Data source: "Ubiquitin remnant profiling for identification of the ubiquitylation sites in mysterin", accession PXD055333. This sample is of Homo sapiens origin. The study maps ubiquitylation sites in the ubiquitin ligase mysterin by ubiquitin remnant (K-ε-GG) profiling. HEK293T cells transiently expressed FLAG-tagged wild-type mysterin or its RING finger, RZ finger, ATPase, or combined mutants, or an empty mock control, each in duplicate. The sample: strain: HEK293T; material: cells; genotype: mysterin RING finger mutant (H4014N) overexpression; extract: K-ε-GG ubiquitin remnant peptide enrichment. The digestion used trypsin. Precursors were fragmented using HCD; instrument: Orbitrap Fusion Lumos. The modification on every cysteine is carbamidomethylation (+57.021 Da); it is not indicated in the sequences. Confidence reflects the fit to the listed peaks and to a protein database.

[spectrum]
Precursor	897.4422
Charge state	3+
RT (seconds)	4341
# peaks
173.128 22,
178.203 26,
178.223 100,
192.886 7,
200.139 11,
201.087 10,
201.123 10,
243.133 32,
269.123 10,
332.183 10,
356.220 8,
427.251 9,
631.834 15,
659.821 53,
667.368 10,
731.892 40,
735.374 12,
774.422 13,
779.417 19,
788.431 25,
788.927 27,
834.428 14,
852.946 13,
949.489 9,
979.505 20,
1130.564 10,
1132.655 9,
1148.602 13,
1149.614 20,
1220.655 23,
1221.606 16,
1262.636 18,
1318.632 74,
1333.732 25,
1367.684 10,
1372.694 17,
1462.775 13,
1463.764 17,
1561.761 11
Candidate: NLGK[GG]MTANSVLEPGNSEVSLVCEK, 0.60; or something unlisted, 0.40
Observed mass: 2689.305 Da
Peak identities: {"y6": 735.374, "y12": 1318.632, "y12++": 659.821, "b10": 1130.564, "b12": 1372.694, "a2": 200.139, "internal PGN": 269.123}